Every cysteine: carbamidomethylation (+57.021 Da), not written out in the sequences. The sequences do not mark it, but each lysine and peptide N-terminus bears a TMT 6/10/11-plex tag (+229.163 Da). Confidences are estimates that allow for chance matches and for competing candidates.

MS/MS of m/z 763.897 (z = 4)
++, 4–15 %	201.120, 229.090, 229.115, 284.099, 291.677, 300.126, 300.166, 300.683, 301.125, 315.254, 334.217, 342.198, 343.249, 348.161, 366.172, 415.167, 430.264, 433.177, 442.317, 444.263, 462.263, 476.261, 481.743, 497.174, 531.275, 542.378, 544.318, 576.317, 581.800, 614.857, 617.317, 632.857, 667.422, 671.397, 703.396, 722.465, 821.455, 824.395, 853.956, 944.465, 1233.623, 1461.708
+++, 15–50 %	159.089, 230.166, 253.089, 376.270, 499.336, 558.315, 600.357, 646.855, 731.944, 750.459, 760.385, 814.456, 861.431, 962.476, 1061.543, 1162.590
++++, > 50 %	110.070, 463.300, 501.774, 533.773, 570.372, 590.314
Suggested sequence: IVGAPM[Oxidation]HDLLLWNNATVTTCHSK
P(correct): 99%
Modified residues: oxidation on M6; Theoretical neutral mass: 3051.6040 Da; Intensity explained: 79%; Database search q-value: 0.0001; Protein: C-1-tetrahydrofolate synthase, cytoplasmic (Mthfd1, Q922D8); Neutral mass: 3051.559 Da; Order not fixed by the main ion series: none
Peaks accounted for: 376.27 (y1+), 463.30 (y2+), 600.36 (y3+), 300.68 (y3++), 760.39 (y4+), 861.43 (y5+), 962.48 (y6+), 481.74 (y6++), 1061.54 (y7+), 531.28 (y7++), 1162.59 (y8+), 581.80 (y8++), 1233.62 (y9+), 617.32 (y9++), 1461.71 (y11+), 824.40 (y12++), 343.25 (b1+), 442.32 (b2+), 499.34 (b3+), 570.37 (b4+), 667.42 (b5+), 814.46 (b6+), 476.26 (b7++), 533.77 (b8++), 590.31 (b9++), 646.86 (b10++), 703.40 (b11++), 291.68 (y3-H2O++), 944.47 (y6-H2O+), 750.46 (b6-CH4SO+), 315.25 (a1+), 542.38 (a4+), 201.12 (internal TV), 229.09 (internal NN), 229.12 (internal DL), 253.09 (internal HD), 300.13 (internal NNA), 300.17 (internal LW), 301.13 (internal WN), 342.20 (internal DLL), 366.17 (internal HDL), 415.17 (internal WNN), 497.17 (internal PM[Oxidation]HD), 110.07 (imm. H), 159.09 (imm. W), 230.17 (intact tag)

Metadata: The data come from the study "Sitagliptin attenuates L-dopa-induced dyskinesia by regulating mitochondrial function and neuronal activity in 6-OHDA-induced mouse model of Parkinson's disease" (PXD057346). Species sampled: Mus musculus. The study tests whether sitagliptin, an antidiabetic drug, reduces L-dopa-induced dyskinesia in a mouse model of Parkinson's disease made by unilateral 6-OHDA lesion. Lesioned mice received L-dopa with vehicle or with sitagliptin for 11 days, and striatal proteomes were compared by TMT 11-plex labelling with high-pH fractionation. Sample details: run type: fraction series; material: striatum; mixed conditions: vehicle + L-dopa and sitagliptin + L-dopa; fraction: fraction 01. Protease: trypsin. Fragmentation by HCD; spectra measured on Orbitrap Exploris 240.